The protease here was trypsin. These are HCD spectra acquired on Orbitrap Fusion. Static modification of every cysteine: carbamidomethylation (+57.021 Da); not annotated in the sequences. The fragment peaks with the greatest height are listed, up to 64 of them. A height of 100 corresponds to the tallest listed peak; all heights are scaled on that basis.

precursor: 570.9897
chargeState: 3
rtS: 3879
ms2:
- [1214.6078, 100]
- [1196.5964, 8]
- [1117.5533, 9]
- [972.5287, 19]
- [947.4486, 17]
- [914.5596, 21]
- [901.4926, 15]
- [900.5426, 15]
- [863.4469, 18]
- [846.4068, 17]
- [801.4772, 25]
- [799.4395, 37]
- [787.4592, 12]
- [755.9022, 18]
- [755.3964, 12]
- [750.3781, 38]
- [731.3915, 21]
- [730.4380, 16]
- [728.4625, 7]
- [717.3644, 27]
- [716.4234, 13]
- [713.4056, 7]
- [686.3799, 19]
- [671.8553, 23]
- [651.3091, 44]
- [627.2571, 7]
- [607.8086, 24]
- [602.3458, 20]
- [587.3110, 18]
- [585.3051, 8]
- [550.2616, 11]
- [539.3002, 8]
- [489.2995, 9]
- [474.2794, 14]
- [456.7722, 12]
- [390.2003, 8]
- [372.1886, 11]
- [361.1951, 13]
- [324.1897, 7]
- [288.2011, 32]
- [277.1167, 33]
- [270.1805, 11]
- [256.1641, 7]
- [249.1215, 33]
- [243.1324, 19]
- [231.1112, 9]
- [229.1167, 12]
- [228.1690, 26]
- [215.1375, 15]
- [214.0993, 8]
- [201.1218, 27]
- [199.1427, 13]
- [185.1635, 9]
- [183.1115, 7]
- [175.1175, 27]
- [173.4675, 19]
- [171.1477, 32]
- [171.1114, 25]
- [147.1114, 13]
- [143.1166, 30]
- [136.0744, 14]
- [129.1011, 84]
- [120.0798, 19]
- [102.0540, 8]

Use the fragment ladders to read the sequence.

The precursor at m/z 570.9897, charge 3+, has a neutral mass of 1709.947 Da.

y series read C-terminus first; origin at water plus a proton (19.018):
y1 175.1175: +156.0997 = R
y2 361.1951: +186.0776 = W
y3 474.2794: +113.0843 = L/I
y4 602.3458: +128.0664 = Q
y5 717.3644: +115.0186 = D
y6 846.4068: +129.0424 = E
y7 947.4486: +101.0418 = T
y9 1117.5533: +170.1047 = a gap that could be A + V, or G + L/I
y10 1214.6078: +97.0545 = P
From the final y ion to the full peptide (MH+): 496.35 = a gap (residues unknown)

b ions: N-terminus first, starting mass one proton (1.007):
b2 171.1114: +170.1041 = a gap that could be A + V, or G + L/I
b3 270.1805: +99.0691 = V

Given the precursor mass, the b ion at 270.1805 and the y ion at 1214.6078 break bonds that are 227.17 apart: a gap that could be K + V

That gives [gap 170.1041]V[gap 227.17]P[gap 170.1047]TEDQLWR; these steps do not settle the rest. L is written for L/I.

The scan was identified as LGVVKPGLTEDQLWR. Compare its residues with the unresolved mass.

Gap 170.1041 -> LG (170.106)
Gap 227.17 -> VK (227.163)
Gap 170.1047 -> GL (170.106)
Whole peptide: calculated 1709.946 Da, measured 1709.947.

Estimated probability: 99%
Interpreted peaks: 102.0540 (immonium E) | 143.1166 (a2) | 171.1114 (b2) | 175.1175 (y1) | 256.1641 (GVV internal) | 270.1805 (b3) | 361.1951 (y2) | 474.2794 (y3) | 585.3051 (y4-NH3) | 602.3458 (y4) | 607.8086 (y10 2+) | 671.8553 (y11 2+) | 717.3644 (y5) | 799.4395 (y14 2+) | 846.4068 (y6) | 947.4486 (y7) | 1117.5533 (y9) | 1196.5964 (y10-H2O) | 1214.6078 (y10)
Apparently also in the isolation window: EFIVTLM(+15.99)DR, 2+, precursor 570.29. Ions: 277.1167 (b2) | 390.2003 (b3) | 550.2616 (y4) | 651.3091 (y5) | 750.3781 (y6)